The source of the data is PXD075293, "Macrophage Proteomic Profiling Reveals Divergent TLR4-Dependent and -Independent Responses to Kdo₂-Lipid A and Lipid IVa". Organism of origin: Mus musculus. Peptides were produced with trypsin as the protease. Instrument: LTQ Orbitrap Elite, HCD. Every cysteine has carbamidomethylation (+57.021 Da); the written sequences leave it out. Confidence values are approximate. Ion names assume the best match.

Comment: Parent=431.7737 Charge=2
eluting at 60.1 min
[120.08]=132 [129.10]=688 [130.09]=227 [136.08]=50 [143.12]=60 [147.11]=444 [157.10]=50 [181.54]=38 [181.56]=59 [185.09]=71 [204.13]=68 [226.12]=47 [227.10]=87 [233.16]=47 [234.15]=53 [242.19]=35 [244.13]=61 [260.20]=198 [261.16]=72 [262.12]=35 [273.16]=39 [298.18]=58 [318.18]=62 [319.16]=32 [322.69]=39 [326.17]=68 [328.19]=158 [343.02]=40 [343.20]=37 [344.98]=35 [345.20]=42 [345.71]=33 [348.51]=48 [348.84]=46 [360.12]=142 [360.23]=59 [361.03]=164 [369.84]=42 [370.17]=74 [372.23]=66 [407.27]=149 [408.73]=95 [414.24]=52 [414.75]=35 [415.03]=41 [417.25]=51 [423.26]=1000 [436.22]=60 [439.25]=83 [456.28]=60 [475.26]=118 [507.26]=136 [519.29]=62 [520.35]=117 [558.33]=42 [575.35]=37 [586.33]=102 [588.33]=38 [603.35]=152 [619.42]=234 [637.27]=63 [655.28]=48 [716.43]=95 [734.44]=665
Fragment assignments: 147.11 -> y1, 260.20 -> y2, 407.27 -> y3, 520.35 -> y4, 619.42 -> y5, 734.44 -> y6, 244.13 -> b2, 343.20 -> b3, 456.28 -> b4, 603.35 -> b5, 716.43 -> b6, 129.10 -> y1-H2O, 130.09 -> y1-NH3, 242.19 -> y2-H2O, 226.12 -> b2-H2O, 227.10 -> b2-NH3, 326.17 -> b3-NH3, 439.25 -> b4-NH3, 586.33 -> b5-NH3, 575.35 -> a5, 423.26 -> p-NH3++, 233.16 -> int. LF-CO, 261.16 -> int. LF, 328.19 -> int. DVL, 360.23 -> int. VLF, 475.26 -> int. DVLF, 120.08 -> immonium F
Call: KDVLFLK
Confidence: 0.65
Runners-up: KDVIFLK - 0.35
Measured neutral mass: 861.533 Da